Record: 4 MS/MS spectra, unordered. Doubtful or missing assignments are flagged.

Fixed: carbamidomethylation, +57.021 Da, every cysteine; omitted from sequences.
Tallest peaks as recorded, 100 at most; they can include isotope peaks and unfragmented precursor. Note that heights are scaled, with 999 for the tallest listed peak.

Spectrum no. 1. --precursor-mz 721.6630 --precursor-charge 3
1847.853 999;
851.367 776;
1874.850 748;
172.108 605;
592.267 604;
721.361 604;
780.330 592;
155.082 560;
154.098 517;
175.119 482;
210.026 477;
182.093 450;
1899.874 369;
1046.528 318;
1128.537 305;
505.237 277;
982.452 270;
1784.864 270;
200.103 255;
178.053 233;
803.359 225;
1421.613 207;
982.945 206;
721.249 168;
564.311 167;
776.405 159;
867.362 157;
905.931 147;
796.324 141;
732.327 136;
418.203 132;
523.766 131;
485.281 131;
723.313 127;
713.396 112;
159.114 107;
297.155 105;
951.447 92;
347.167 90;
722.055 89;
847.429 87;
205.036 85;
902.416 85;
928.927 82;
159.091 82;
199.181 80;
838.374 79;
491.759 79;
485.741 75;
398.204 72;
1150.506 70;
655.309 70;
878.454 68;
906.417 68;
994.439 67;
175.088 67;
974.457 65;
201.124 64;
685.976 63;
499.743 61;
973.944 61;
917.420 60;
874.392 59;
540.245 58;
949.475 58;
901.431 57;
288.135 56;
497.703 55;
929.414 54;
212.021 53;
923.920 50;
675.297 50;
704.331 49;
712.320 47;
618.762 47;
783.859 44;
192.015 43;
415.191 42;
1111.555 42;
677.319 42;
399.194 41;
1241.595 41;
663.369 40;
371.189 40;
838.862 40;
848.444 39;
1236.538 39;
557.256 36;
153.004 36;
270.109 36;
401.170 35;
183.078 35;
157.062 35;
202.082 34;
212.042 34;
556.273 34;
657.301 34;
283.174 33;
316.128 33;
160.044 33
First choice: unidentified

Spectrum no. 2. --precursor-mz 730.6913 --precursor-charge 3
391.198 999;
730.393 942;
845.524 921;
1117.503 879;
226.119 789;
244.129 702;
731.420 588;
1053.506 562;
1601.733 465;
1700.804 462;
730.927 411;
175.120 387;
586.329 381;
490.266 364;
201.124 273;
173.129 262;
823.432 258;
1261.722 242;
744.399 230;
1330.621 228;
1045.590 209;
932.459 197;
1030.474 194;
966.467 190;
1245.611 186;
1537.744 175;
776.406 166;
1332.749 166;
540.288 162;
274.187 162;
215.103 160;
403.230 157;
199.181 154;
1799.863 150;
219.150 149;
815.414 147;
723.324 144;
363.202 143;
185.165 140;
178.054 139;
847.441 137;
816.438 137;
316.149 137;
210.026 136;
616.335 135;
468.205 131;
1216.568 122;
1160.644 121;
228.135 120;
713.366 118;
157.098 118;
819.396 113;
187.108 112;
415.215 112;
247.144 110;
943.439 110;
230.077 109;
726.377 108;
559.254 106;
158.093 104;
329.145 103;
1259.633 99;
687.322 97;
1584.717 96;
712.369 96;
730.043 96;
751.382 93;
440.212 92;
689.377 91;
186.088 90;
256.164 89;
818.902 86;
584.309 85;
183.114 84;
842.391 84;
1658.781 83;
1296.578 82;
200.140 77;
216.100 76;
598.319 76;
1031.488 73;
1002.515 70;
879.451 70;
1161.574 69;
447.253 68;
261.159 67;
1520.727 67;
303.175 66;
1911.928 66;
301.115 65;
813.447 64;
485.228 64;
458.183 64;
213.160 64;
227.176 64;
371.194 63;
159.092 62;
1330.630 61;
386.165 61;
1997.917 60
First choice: no peptide assigned

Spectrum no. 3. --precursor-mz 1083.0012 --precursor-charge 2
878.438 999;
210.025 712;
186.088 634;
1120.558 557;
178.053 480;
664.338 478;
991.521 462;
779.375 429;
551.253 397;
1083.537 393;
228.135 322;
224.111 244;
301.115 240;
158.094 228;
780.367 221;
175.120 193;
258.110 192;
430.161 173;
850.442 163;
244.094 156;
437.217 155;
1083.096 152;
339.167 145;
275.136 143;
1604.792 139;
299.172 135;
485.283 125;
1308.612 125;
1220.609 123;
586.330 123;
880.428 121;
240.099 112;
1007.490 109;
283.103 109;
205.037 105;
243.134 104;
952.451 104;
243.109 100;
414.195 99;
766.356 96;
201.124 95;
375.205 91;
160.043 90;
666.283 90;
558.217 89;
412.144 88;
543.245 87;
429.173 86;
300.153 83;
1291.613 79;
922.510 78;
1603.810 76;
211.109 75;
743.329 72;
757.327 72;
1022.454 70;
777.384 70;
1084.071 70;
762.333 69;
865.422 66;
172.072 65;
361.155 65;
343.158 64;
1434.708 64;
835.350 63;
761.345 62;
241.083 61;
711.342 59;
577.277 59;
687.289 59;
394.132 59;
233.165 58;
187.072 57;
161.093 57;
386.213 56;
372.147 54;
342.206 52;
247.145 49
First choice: unknown

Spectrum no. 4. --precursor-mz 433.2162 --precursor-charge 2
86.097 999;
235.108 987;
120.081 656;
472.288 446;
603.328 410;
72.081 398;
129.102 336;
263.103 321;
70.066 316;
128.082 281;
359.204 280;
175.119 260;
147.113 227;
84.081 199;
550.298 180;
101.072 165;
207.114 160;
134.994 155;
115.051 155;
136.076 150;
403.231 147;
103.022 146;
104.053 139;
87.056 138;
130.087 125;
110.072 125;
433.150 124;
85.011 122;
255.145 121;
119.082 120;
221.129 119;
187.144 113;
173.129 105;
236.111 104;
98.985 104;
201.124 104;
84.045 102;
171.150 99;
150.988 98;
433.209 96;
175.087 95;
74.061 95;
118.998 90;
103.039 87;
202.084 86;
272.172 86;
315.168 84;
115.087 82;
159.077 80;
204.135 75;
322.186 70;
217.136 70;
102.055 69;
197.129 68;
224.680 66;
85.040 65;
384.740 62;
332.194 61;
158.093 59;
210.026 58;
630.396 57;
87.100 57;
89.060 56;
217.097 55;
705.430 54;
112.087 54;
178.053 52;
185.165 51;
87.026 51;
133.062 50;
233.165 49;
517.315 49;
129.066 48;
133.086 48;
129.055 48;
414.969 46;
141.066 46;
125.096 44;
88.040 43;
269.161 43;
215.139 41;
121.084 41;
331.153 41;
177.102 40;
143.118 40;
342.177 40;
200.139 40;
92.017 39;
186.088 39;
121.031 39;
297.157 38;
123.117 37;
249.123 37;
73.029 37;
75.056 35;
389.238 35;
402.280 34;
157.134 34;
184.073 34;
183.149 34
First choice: DFMISPR (strong)
Bonds covered: 5 of 6; From protein: Eukaryotic translation initiation factor 2 subunit gamma (GCD11, P32481)
Fragment assignments:
Imm-P	70.07
Imm-L/I	86.10
Imm-L/I M+1	87.10
a1	88.04
Imm-M	104.05
Imm-R-NH3	112.09
Imm-F	120.08
Imm-F M+1	121.08
y1-NH3	158.09
internal IS-CO	173.13
y1	175.12
internal IS	201.12
a2	235.11
a2 M+1	236.11
y2-NH3	255.15
b2	263.10
y2	272.17
y3-NH3	342.18
y3	359.20
y4	472.29
y5	603.33

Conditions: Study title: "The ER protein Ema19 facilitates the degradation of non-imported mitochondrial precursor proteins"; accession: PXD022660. The study covers Chlamydomonas reinhardtii and Saccharomyces cerevisiae. The study asks how the ER membrane protein Ema19 affects the fate of mitochondrial precursor proteins that fail to be imported in yeast. The proteins had been digested by trypsin. Measured on Q Exactive HF. Processing: isotope clusters collapsed and converted to charge 1; other peaks left as measured.